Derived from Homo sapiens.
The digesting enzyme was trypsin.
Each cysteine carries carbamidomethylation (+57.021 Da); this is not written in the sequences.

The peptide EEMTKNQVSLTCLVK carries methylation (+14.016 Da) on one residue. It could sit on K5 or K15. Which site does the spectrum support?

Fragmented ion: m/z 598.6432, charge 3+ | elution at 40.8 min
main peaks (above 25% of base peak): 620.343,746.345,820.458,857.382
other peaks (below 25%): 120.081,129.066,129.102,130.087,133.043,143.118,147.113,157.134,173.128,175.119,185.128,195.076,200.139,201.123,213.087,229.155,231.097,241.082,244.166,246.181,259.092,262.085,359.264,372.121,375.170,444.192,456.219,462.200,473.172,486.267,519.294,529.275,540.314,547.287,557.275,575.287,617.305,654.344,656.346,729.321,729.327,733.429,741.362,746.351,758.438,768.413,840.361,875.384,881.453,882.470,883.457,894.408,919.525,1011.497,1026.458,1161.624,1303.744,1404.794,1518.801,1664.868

y5 at 620.343, y6 at 733.429 and y7 at 820.458: consistent with K5, not with K15. Answer: K5 (EEMTK(+14.02)NQVSLTCLVK).

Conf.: high
Assignments: 147.113 y1, 246.181 y2, 359.264 y3, 519.294 y4, 620.343 y5, 733.429 y6, 820.458 y7, 919.525 y8, 1161.624 y10, 1303.744 y11, 1404.794 y12, 768.413 y13(2+), 1664.868 y14, 259.092 b2, 875.384 b7, 129.102 y1-H2O, 130.087 y1-NH3, 229.155 y2-NH3, 1518.801 y13-NH3, 241.082 b2-H2O, 372.121 b3-H2O, 473.172 b4-H2O, 729.321 b6-H2O, 857.382 b7-H2O, 231.097 a2, 173.128 int. SL-CO, 201.123 int. SL, 244.166 int. TK(+14.02), 262.085 int. TC, 375.170 int. LTC, 462.200 int. SLTC, 486.267 int. TK(+14.02)NQ, 133.043 C(cam) immonium